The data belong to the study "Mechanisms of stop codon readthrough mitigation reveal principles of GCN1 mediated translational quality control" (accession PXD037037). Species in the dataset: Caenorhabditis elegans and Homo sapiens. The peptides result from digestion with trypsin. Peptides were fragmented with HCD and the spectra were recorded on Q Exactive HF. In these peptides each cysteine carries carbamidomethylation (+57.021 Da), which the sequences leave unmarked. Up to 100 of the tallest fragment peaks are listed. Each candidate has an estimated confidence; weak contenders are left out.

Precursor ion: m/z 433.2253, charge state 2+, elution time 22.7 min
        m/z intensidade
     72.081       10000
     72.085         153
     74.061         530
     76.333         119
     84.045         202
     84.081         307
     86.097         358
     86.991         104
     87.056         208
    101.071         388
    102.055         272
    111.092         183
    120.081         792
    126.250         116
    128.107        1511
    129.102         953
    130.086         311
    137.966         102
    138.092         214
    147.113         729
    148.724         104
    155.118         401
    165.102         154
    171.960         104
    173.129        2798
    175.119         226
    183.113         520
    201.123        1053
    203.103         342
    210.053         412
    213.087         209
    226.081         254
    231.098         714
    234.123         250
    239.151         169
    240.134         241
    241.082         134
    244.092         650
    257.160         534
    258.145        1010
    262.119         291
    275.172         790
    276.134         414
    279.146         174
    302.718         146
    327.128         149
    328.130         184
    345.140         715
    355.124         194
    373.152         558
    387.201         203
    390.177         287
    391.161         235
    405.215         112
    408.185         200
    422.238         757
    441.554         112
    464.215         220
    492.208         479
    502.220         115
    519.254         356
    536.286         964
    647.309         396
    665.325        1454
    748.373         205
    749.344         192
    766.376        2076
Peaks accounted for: {"y1": 147.11, "y2": 275.17, "y3": 422.24, "y4": 536.29, "y5": 665.33, "y6": 766.38, "b2": 201.12, "y1-H2O": 129.10, "y1-NH3": 130.09, "y2-H2O": 257.16, "y2-NH3": 258.15, "y3-NH3": 405.22, "y4-NH3": 519.25, "y5-H2O": 647.31, "y6-H2O": 748.37, "y6-NH3": 749.34, "b2-H2O": 183.11, "a2": 173.13, "internal TE-CO": 203.10, "internal TE-H2O": 213.09, "internal EN-H2O": 226.08, "internal TE": 231.10, "internal NF-CO": 234.12, "internal EN": 244.09, "internal NF": 262.12, "internal FQ": 276.13, "internal TEN-H2O": 327.13, "internal TEN": 345.14, "internal ENF-H2O": 373.15, "internal NFQ": 390.18, "internal ENF": 391.16, "internal TENF": 492.21, "imm. V": 72.08, "imm. T": 74.06, "imm. E-H2O": 84.05, "imm. K-NH3": 84.08, "imm. N": 87.06, "imm. Q": 101.07, "imm. E": 102.06, "imm. F": 120.08}
Putative peptide: VTENFQK 99%
Calculated mass: 864.4341 Da | Matched intensity: 84% | Source protein: Large ribosomal subunit protein eL14 (rpl-14, Q9XVE9) | Protein's organism: Caenorhabditis elegans | Neutral mass: 864.436 Da